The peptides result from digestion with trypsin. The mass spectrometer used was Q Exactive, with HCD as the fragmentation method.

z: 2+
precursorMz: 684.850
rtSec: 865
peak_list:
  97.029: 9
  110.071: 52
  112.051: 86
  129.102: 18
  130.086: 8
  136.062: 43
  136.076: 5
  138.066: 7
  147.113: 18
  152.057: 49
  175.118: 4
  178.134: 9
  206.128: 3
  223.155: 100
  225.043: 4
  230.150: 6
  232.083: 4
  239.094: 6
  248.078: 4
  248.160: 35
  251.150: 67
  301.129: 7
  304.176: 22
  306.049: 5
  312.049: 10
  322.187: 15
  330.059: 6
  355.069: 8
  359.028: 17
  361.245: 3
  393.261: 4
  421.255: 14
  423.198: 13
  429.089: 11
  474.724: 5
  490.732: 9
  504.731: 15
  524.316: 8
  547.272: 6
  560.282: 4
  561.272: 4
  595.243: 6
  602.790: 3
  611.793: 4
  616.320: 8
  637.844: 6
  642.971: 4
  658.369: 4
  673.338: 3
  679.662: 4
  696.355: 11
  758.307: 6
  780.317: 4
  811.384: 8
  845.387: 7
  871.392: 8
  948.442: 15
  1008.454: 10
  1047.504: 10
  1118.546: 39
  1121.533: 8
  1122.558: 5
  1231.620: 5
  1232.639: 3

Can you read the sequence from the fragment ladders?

The precursor's neutral mass is 1367.685 Da, given m/z 684.850 and charge 2+.

In the y series, reading runs from the C-terminus and begins at water plus a proton (19.018):
y1 147.113: +128.095 = K
y2 248.160: +101.047 = T
y3 361.245: +113.085 = L/I
y ion 696.355: +335.110 = residues left unassigned
y ion 811.384: +115.029 = D
y ion 948.442: +137.058 = H
y ion 1047.504: +99.062 = V
y ion 1118.546: +71.042 = A
y ion 1231.620: +113.074 = L/I
From the final y ion to the full peptide (MH+): 137.07 = H

b ions in order from the N-terminus, measured from a proton (1.007):
b2 251.150: +250.143 = a gap that fits H + L/I (order open)
b3 322.187: +71.037 = A
b4 421.255: +99.068 = V
b6 673.338: +252.083 = a gap that fits D + H (order open)
b8 845.387: +172.049 = a gap that fits D + G (order open)
b9 1008.454: +163.067 = Y
b10 1121.533: +113.079 = L/I
From the final b ion to the whole peptide (MH+ minus water): 229.15 = a gap that fits K + T (order open)

What the steps support is HLAVHD<gap 172.049>YLTK; they leave the rest open. Leu and Ile weigh the same, so both are written L.

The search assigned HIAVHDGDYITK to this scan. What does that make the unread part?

GD weighs 172.048, for the gap of 172.049.
The peptide's calculated mass is 1367.683 Da.

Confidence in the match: confident, 99%
Matched peaks: 223.155 [a2], 251.150 [b2], 110.071 [H immonium], 1118.546 [y10], 248.160 [y2], 304.176 [b3-H2O], 129.102 [y1-H2O], 147.113 [y1], 322.187 [b3], 948.442 [y8], 504.731 [b9²⁺], 421.255 [b4], 423.198 [b8²⁺], 696.355 [y6], 1047.504 [y9], 1008.454 [b9], 616.320 [y11²⁺], 1121.533 [b10], 811.384 [y7], 130.086 [y1-NH3], 845.387 [b8], 230.150 [y2-H2O], 136.076 [Y immonium], 1231.620 [y11], 474.724 [y8²⁺], 611.793 [b11²⁺], 561.272 [b10²⁺], 393.261 [a4], 673.338 [b6], 361.245 [y3], 602.790 [b11-H2O²⁺]